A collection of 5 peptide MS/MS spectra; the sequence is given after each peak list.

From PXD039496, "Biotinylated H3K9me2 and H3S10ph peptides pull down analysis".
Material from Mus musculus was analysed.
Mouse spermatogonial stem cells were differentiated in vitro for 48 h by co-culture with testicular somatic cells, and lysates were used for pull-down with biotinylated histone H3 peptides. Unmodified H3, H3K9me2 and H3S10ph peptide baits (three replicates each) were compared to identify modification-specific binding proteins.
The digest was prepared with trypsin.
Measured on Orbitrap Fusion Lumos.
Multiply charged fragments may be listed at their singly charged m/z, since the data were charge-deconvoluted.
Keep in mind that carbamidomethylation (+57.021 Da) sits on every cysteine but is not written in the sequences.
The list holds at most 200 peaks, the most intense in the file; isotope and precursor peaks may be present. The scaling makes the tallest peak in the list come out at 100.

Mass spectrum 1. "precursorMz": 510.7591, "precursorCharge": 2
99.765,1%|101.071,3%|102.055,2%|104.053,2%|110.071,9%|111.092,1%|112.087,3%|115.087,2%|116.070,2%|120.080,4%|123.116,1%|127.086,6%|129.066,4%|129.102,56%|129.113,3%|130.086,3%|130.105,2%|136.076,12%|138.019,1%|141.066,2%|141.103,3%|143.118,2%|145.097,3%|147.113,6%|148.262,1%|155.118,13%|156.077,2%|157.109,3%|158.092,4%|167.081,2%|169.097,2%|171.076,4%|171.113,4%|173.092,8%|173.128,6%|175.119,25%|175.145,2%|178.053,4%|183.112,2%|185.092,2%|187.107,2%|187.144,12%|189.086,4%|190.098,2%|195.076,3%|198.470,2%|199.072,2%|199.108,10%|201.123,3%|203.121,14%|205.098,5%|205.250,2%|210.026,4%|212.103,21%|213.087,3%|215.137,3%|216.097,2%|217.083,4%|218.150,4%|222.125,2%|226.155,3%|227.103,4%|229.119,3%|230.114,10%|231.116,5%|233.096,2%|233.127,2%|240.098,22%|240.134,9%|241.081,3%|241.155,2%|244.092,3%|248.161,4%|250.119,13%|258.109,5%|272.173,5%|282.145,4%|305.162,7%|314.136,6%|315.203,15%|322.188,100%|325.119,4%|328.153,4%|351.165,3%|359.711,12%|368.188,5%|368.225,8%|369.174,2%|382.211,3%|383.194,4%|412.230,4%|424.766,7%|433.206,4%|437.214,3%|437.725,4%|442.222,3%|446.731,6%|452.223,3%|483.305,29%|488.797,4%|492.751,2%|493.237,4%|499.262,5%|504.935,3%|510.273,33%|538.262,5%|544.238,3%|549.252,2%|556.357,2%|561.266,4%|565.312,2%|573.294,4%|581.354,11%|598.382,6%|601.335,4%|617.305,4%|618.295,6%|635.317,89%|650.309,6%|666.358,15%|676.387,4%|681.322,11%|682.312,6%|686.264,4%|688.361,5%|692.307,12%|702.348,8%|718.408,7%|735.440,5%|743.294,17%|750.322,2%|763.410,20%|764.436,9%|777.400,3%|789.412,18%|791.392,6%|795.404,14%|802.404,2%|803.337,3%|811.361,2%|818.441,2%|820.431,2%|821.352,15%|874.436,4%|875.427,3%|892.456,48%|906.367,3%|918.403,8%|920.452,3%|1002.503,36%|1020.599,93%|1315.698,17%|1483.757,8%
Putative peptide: QEKPTDFR
Conf.: 0.99
Calculated monoisotopic mass: 1019.5036 Da
Annotated peaks:
| m/z | ion |
|---|---|
| 101.071 | a1 |
| 102.055 | immonium E |
| 112.087 | immonium R-NH3 |
| 120.080 | immonium F |
| 129.113 | immonium R |
| 157.109 | y1-H2O |
| 158.092 | y1-NH3 |
| 175.119 | y1 |
| 230.114 | a2 |
| 233.127 | b4-H2O^2+ |
| 240.098 | b2-H2O |
| 241.081 | b2-NH3 |
| 258.109 | b2 |
| 305.162 | y2-NH3 |
| 314.136 | int. PTD |
| 322.188 | y2 |
| 369.174 | b3-NH3 |
| 382.211 | y6^2+ |
| 437.214 | y3 |
| 437.725 | y7-H2O^2+ |
| 446.731 | y7^2+ |
| 538.262 | y4 |
| 617.305 | y5-H2O |
| 618.295 | y5-NH3 |
| 635.317 | y5 |
| 681.322 | b6-H2O |
| 682.312 | b6-NH3 |
| 763.410 | y6 |
| 875.427 | y7-NH3 |
| 892.456 | y7 |

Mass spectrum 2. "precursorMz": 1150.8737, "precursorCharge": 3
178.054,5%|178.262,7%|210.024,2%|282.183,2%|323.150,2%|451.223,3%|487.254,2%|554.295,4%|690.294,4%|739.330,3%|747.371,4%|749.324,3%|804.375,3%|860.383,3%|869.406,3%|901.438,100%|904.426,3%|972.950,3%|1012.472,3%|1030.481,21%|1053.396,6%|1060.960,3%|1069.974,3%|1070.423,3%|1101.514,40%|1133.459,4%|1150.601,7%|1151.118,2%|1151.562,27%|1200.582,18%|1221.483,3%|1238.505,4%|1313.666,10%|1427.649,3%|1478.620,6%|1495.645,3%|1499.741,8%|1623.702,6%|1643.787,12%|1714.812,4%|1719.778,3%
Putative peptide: QGHPSTGEM(+15.99)EPATGVQLAGSGELVAEPGPSSTEAR
Conf.: 0.90
Calculated monoisotopic mass: 3449.6005 Da
Annotated peaks:
| m/z | ion |
|---|---|
| 323.150 | b3 |
| 451.223 | y9^2+ |
| 554.295 | int. PATGVQ |
| 739.330 | b15-H2O^2+ |
| 747.371 | y7 |
| 804.375 | y8 |
| 860.383 | b17-NH3^2+ |
| 901.438 | y9 |
| 904.426 | b18^2+ |
| 1012.472 | y10-H2O |
| 1030.481 | y10 |
| 1053.396 | b10-NH3 |
| 1060.960 | b22-NH3^2+ |
| 1070.423 | b10 |
| 1101.514 | y11 |
| 1200.582 | y12 |
| 1221.483 | b12-NH3 |
| 1238.505 | b12 |
| 1313.666 | y13 |
| 1478.620 | b15-NH3 |
| 1495.645 | b15 |
| 1499.741 | y15 |
| 1623.702 | b16 |
| 1643.787 | y17 |
| 1714.812 | y18 |
| 1719.778 | b17-NH3 |

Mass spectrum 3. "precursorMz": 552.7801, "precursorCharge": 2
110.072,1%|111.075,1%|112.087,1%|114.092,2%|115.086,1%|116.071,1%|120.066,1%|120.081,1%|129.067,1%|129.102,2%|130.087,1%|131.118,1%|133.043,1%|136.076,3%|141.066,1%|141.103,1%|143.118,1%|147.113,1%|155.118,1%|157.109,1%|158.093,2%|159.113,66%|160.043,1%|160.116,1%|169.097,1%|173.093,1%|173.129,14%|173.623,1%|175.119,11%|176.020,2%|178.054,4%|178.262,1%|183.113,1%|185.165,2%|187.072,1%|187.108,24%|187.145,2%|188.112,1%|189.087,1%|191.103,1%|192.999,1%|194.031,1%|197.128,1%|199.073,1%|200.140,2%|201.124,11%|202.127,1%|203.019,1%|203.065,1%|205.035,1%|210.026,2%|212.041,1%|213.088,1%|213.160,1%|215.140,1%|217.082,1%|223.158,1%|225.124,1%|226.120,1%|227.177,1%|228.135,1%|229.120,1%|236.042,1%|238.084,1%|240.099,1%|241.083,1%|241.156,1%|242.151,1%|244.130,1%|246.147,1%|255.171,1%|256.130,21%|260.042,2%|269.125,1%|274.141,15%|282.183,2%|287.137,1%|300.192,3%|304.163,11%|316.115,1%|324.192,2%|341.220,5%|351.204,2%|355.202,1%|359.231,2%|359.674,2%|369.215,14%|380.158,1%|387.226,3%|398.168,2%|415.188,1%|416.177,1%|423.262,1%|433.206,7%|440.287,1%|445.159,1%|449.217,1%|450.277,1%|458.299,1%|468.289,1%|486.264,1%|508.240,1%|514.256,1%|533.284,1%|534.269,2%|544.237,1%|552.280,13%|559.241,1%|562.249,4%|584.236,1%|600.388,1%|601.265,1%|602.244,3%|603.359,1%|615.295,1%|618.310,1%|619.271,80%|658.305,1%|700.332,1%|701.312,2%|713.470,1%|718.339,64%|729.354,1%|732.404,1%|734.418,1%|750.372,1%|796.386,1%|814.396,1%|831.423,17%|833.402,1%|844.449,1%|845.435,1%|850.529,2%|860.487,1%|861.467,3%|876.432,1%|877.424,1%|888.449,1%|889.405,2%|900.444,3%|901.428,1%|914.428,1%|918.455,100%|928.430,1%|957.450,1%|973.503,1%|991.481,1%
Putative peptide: SVSLVGEEER
Conf.: 0.99
Calculated monoisotopic mass: 1103.5459 Da
Annotated peaks:
| m/z | ion |
|---|---|
| 112.087 | immonium R-NH3 |
| 157.109 | y1-H2O |
| 158.093 | y1-NH3 |
| 159.113 | a2 |
| 160.116 | a2 isotope |
| 169.097 | b2-H2O |
| 173.129 | int. SL-CO |
| 175.119 | y1 |
| 183.113 | int. SL-H2O |
| 185.165 | int. LV-CO |
| 187.072 | int. GE |
| 187.108 | b2 |
| 188.112 | b2 isotope |
| 201.124 | int. SL |
| 202.127 | int. SL isotope |
| 213.160 | int. LV |
| 246.147 | a3 |
| 256.130 | b3-H2O |
| 274.141 | b3 |
| 282.183 | int. VSL-H2O |
| 287.137 | y2-NH3 |
| 300.192 | int. VSL |
| 304.163 | y2 |
| 316.115 | int. GEE |
| 359.231 | a4 |
| 359.674 | y6^2+ |
| 369.215 | b4-H2O |
| 387.226 | b4 |
| 416.177 | y3-NH3 |
| 433.206 | y3 |
| 445.159 | int. GEEE |
| 544.237 | y4-H2O |
| 562.249 | y4 |
| 601.265 | y5-H2O |
| 602.244 | y5-NH3 |
| 619.271 | y5 |
| 700.332 | y6-H2O |
| 701.312 | y6-NH3 |
| 718.339 | y6 |
| 814.396 | y7-NH3 |
| 831.423 | y7 |
| 900.444 | y8-H2O |
| 901.428 | y8-NH3 |
| 918.455 | y8 |

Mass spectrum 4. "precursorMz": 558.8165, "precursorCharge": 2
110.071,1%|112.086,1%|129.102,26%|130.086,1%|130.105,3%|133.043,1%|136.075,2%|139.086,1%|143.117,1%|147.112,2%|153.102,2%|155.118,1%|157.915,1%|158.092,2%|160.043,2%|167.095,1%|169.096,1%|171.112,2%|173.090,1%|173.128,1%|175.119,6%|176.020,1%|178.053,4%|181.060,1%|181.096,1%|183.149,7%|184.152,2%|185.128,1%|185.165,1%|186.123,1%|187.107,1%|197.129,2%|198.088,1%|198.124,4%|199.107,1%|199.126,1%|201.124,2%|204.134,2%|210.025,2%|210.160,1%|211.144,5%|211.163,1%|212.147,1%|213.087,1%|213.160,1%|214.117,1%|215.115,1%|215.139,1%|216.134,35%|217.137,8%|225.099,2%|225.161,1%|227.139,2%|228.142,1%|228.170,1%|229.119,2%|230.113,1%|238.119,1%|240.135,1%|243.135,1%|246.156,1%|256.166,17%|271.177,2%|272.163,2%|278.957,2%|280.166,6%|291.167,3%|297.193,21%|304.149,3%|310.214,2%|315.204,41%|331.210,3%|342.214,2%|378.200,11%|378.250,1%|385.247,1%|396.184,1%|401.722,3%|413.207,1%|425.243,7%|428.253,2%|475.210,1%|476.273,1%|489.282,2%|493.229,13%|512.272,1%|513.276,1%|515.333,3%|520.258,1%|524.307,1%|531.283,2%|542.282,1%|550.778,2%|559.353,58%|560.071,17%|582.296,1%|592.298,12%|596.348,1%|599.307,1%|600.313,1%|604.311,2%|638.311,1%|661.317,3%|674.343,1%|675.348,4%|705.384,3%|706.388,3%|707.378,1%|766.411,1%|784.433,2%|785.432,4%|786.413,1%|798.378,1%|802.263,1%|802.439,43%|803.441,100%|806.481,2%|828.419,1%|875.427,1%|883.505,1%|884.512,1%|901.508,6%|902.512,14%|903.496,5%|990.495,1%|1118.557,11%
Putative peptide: SKVPLVDSSGK
Conf.: 0.99
Calculated monoisotopic mass: 1115.6186 Da
Annotated peaks:
| m/z | ion |
|---|---|
| 129.102 | y1-H2O |
| 130.086 | y1-NH3 |
| 130.105 | y1-H2O isotope |
| 147.112 | y1 |
| 183.149 | int. PL-CO |
| 184.152 | int. PL-CO isotope |
| 185.165 | int. LV-CO |
| 186.123 | y2-H2O |
| 187.107 | y2-NH3 |
| 197.129 | int. VP |
| 198.124 | b2-H2O |
| 199.107 | b2-NH3 |
| 199.126 | b2-H2O isotope |
| 204.134 | y2 |
| 211.144 | int. PL |
| 212.147 | int. PL isotope |
| 213.160 | int. LV |
| 216.134 | b2 |
| 217.137 | b2 isotope |
| 228.170 | int. KV |
| 291.167 | y3 |
| 297.193 | b3-H2O |
| 310.214 | int. VPL |
| 315.204 | b3 |
| 378.200 | y4 |
| 401.722 | y8^2+ |
| 425.243 | int. PLVD |
| 475.210 | y5-H2O |
| 493.229 | y5 |
| 512.272 | int. PLVDS |
| 592.298 | y6 |
| 599.307 | int. PLVDSS |
| 705.384 | y7 |
| 784.433 | y8-H2O |
| 802.439 | y8 |
| 883.505 | y9-H2O |
| 901.508 | y9 |

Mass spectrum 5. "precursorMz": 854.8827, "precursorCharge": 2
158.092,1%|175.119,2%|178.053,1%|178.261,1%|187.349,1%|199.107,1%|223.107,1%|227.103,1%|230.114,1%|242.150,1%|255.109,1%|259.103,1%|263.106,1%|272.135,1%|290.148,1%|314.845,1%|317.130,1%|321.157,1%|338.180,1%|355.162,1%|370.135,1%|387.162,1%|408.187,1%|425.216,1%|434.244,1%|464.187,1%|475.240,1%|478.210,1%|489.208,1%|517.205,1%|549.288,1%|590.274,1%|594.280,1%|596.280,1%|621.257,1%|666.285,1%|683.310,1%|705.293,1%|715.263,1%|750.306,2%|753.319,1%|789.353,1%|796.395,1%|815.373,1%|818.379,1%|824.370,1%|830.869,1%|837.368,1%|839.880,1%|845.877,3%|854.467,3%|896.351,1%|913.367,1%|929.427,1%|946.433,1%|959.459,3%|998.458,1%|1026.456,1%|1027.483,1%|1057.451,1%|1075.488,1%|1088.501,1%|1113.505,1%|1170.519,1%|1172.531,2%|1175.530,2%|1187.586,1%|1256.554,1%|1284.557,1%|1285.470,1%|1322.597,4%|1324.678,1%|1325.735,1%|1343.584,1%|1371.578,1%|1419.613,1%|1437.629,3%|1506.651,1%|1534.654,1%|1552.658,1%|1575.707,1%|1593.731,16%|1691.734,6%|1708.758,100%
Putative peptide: DRDFSEYLSGNSYR
Conf.: 0.99
Calculated monoisotopic mass: 1707.7489 Da
Annotated peaks:
| m/z | ion |
|---|---|
| 158.092 | y1-NH3 |
| 175.119 | y1 |
| 255.109 | b2-NH3 |
| 259.103 | int. SGN |
| 272.135 | b2 |
| 321.157 | y2-NH3 |
| 338.180 | y2 |
| 370.135 | b3-NH3 |
| 387.162 | b3 |
| 408.187 | y3-NH3 |
| 425.216 | y3 |
| 517.205 | b4-NH3 |
| 596.280 | y5 |
| 621.257 | b5 |
| 666.285 | y6-NH3 |
| 683.310 | y6 |
| 750.306 | b6 |
| 796.395 | y7 |
| 845.877 | p-H2O^2+ |
| 896.351 | b7-NH3 |
| 913.367 | b7 |
| 959.459 | y8 |
| 998.458 | a8 |
| 1026.456 | b8 |
| 1088.501 | y9 |
| 1175.530 | y10 |
| 1256.554 | a11 |
| 1284.557 | b11 |
| 1322.597 | y11 |
| 1343.584 | a12 |
| 1371.578 | b12 |
| 1419.613 | y12-H2O |
| 1437.629 | y12 |
| 1506.651 | a13 |
| 1534.654 | b13 |
| 1575.707 | y13-H2O |
| 1593.731 | y13 |
| 1708.758 | p |